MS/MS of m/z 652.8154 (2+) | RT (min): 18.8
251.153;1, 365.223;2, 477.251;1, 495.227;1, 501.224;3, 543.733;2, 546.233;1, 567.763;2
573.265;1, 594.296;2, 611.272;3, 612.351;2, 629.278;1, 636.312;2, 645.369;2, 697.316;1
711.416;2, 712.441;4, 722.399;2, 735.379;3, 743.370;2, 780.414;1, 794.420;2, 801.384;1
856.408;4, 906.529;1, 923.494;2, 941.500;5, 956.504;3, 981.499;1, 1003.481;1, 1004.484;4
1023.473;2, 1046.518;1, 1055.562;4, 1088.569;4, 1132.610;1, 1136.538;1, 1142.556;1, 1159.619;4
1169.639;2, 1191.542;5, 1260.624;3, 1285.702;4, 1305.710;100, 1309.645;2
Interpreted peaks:
| m/z | ion |
|---|---|
| 501.224 | y(3) +H(cam)C(cam)K |
| 629.278 | y(4) +Q |
| 856.408 | y(6) +NI |
| 1003.481 | y(7) +F |
| 567.763 | y(8)²⁺ +M |
| 1191.542 | y(9) +G |
| 611.272 | y(4)-H2O |
| 546.233 | b(5)-NH3 |
Sequences that fit:
- LGMFNIQH(cam)C(cam)K [35%]
- another sequence or form [65%]

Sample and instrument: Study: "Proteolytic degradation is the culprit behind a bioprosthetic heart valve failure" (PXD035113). Sample: Homo sapiens. Digestion enzyme: trypsin. Spectrometer: maXis.